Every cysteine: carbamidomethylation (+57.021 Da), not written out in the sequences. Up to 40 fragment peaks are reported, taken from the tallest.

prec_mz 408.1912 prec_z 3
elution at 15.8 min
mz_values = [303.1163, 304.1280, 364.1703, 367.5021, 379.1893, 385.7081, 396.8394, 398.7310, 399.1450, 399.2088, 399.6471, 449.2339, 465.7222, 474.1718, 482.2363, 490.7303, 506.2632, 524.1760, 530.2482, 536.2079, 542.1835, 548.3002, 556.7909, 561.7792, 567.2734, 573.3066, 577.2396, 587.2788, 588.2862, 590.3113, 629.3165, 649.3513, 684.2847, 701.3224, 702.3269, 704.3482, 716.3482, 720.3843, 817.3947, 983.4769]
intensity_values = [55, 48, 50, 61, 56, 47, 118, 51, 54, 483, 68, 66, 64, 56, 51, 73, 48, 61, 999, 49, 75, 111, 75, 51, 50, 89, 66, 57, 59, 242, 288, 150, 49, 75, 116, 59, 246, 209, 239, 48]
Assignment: NAGYTSVMSHR [confident, 99%]
Modifications: none; Share of listed intensity explained: 47%; Bond coverage: 6 of 10; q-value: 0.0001; Order taken from the database: N1-G3, S9-R11
Fragment assignments: [(399.2088, "y3"), (490.7303, "y8^2+"), (530.2482, "y4"), (629.3165, "y5"), (716.3482, "y6"), (817.3947, "y7")]

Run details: Origin (species): Flavobacterium sp. F52. Conditions of this sample: material: whole cells; medium: minimal A medium with glucose. The protease here was trypsin. Recorded on Orbitrap Fusion.